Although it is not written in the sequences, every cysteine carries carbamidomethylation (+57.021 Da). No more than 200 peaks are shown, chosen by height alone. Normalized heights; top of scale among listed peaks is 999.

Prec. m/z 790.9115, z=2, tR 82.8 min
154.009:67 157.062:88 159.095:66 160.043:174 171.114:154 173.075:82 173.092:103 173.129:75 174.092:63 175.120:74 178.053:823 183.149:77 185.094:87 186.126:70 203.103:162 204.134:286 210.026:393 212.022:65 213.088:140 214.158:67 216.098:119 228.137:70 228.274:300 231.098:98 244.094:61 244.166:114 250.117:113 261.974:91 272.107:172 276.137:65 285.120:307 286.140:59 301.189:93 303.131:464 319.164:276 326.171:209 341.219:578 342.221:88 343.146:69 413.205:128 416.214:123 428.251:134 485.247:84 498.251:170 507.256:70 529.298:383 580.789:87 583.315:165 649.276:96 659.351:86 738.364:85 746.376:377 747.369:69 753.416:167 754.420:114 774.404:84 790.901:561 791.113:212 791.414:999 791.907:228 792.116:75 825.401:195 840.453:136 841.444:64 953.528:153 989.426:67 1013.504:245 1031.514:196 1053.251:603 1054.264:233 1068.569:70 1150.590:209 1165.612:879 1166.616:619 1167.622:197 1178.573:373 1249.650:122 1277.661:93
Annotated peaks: 1165.612 [y11] | 1166.616 [y11 isotope] | 341.219 [y3] | 303.131 [b3] | 285.120 [b3-18] | 326.171 [internal LPD] | 1167.622 [y11 2nd isotope] | 753.416 [y7] | 583.315 [y11(2+)] | 953.528 [y9] | 840.453 [y8] | 428.251 [y4] | 413.205 [internal PDLS] | 416.214 [b4] | 244.166 [y2] | 754.420 [y7 isotope] | 157.062 [b2-18] | 342.221 [y3 isotope] | 1068.569 [y10]
Suggested sequence: SSQLPDLSPDLSPPK
Probability correct: 0.99
Modifications: none
Theoretical neutral mass: 1579.8094 Da
Precursor error: -0.6 ppm
Bond coverage: 9 of 14
Measured neutral mass: 1579.808 Da

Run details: The sample comes from Temnothorax nylanderi. Digest: trypsin. Data were collected with HCD fragmentation on Q Exactive HF.